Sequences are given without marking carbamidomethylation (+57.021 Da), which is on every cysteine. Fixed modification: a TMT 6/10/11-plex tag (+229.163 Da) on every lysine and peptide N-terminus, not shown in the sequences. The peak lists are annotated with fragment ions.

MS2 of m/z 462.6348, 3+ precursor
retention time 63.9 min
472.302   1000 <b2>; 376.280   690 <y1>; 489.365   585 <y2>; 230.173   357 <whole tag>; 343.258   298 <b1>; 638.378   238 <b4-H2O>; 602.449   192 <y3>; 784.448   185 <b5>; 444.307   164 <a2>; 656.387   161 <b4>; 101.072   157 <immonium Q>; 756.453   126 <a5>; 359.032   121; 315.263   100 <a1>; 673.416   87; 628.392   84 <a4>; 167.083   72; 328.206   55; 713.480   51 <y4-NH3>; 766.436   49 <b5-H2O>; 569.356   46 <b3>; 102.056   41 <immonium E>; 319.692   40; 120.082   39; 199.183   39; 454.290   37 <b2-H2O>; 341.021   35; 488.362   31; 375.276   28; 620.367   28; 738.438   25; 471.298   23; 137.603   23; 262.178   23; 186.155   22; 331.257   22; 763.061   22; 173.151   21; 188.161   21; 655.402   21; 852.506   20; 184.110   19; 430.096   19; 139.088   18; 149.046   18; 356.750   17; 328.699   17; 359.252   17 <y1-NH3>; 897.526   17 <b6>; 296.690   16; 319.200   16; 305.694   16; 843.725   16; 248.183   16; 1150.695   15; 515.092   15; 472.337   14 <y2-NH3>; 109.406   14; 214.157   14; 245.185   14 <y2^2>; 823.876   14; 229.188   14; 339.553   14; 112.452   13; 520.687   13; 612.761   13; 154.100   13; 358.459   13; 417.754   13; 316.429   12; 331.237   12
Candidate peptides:
* LEPSQLLK (confidence 99%)
PTMs: only the fixed ones; Molecular formula: C58[13C]8H114N12[15N]2O17; Calculated mass: 1384.8695 Da; Error: +9.4 ppm; Explained intensity: 79%; Bonds covered: 7 of 7; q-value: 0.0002; Order not fixed by the main ion series: none

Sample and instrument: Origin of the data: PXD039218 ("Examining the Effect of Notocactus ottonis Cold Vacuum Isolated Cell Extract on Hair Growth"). Experimental condition: organism: Mus musculus; material: skin; treatment: vehicle (propylene glycol, ethanol, water); time: 1 week; fraction: 4. Protease used: trypsin. Instrument used: Q Exactive. Fragmentation used: HCD.